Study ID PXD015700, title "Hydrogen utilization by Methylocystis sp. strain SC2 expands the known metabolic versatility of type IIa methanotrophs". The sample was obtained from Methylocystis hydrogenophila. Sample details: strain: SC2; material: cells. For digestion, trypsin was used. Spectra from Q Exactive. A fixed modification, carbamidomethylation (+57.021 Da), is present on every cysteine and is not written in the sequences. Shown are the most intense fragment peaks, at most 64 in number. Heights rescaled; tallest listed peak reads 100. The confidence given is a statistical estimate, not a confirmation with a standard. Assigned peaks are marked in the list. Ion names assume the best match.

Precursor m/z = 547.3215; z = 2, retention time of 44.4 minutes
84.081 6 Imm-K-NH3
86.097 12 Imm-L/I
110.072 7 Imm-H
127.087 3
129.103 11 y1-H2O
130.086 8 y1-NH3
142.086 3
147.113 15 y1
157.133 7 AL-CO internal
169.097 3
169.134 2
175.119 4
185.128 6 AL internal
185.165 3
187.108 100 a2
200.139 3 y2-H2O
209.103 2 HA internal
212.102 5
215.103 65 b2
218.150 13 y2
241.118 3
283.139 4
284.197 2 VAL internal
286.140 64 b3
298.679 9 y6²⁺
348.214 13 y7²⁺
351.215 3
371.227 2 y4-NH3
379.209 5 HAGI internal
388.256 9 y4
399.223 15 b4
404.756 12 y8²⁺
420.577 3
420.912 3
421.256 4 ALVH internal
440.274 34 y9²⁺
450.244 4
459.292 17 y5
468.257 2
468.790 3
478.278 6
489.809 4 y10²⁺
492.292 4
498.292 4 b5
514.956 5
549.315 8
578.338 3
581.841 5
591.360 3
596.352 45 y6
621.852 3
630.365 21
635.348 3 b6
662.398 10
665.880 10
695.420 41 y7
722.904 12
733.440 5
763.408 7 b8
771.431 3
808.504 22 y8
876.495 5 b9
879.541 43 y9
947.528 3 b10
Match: DVALVHAGIAK, probability 99%
Formula: C49H84N14O14 | Calculated mass: 1092.6291 Da | Error: -0.6 ppm | Bond coverage: 10 of 10 | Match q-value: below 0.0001 | Precursor neutral mass: 1092.628 Da | Order not shown by the fragments: none